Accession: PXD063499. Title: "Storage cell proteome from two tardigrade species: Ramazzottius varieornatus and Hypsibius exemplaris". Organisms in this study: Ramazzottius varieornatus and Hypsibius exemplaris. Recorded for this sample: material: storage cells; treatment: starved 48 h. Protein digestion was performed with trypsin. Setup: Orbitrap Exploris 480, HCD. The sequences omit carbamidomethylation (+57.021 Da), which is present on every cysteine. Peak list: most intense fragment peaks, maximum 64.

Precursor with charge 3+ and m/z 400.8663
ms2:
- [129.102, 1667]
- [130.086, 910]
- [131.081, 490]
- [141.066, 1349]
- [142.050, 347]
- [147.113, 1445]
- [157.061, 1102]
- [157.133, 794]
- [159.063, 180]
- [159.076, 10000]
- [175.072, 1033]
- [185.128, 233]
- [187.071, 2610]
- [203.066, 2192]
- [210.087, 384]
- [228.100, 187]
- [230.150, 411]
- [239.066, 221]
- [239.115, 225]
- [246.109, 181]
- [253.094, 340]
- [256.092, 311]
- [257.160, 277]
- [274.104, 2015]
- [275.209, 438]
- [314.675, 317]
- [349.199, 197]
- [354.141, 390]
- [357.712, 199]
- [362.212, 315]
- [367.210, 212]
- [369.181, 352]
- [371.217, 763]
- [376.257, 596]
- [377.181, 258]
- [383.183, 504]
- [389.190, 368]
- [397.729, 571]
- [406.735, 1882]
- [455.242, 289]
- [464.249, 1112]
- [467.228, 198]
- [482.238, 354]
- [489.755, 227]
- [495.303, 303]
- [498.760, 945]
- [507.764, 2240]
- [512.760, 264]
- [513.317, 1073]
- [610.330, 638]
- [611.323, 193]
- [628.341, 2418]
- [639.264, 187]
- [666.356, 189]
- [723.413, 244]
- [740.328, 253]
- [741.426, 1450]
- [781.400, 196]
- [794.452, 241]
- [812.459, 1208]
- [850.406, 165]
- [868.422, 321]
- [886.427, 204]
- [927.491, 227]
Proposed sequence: DASDAIDHTKK (very high)
Elemental formula: C49H81N15O20
Calculated monoisotopic mass: 1199.5782 Da
Error: -1.0 ppm
Explained intensity: 84%
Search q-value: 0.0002
Protein: LEA4 (RvY_17897-1, A0A1D1W3U5)
Protein positions: 13-23
Species: Ramazzottius varieornatus
Precursor neutral mass: 1199.577 Da
Order not shown by the fragments: D1-A2
Assignments:
* 159.076 = a2
* 187.071 = b2
* 628.341 = y5
* 507.764 = y9++
* 203.066 = internal SD
* 274.104 = b3
* 406.735 = y7++
* 129.102 = y1-H2O
* 741.426 = y6
* 147.113 = y1
* 812.459 = y7
* 464.249 = y8++
* 513.317 = y4
* 175.072 = internal SD-CO
* 498.760 = y9-H2O++
* 130.086 = y1-NH3
* 157.133 = internal AI-CO
* 371.217 = y6++
* 610.330 = y5-H2O
* 376.257 = y3
* 397.729 = y7-H2O++
* 275.209 = y2
* 230.150 = internal TK
* 354.141 = internal DHT
* 482.238 = internal DHTK
* 253.094 = internal DH
* 314.675 = y5++
* 362.212 = y6-H2O++
* 256.092 = b3-H2O
* 495.303 = y4-H2O
* 455.242 = y8-H2O++
* 257.160 = y4++
* 723.413 = y6-H2O
* 794.452 = y7-H2O
* 185.128 = internal AI
* 927.491 = y8
* 239.115 = internal HT
* 367.210 = internal HTK
* 467.228 = internal IDHT
* 349.199 = internal HTK-H2O
* 246.109 = a3